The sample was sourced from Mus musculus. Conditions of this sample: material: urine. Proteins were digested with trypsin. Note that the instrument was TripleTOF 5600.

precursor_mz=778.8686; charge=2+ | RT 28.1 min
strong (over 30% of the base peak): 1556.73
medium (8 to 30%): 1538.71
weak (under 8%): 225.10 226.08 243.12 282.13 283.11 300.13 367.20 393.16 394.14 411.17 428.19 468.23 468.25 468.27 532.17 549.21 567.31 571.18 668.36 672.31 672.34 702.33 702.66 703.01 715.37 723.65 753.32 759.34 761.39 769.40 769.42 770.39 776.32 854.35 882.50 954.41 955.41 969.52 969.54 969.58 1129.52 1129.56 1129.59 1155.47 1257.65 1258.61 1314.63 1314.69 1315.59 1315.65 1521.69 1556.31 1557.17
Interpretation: QNGQC[Carbamidomethyl]SLTTVTGYK (near certain, 99%)
PTMs: carbamidomethylation on C5
Formula: C64H105N19O24S
Theoretical neutral mass: 1555.7301 Da
Precursor mass error: -4.8 ppm
Share of listed intensity explained: 62%
Bond coverage: 10 of 13
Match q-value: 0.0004
Annotated peaks:
225.10,b2-H2O
226.08,b2-NH3
282.13,b3-H2O
300.13,b3
367.20,y3
411.17,b4-NH3
428.19,b4
468.25,y4
567.31,y5
668.36,y6
769.42,y7
882.50,y8
969.52,y9
1129.56,y10
1314.63,y12
1556.73,parent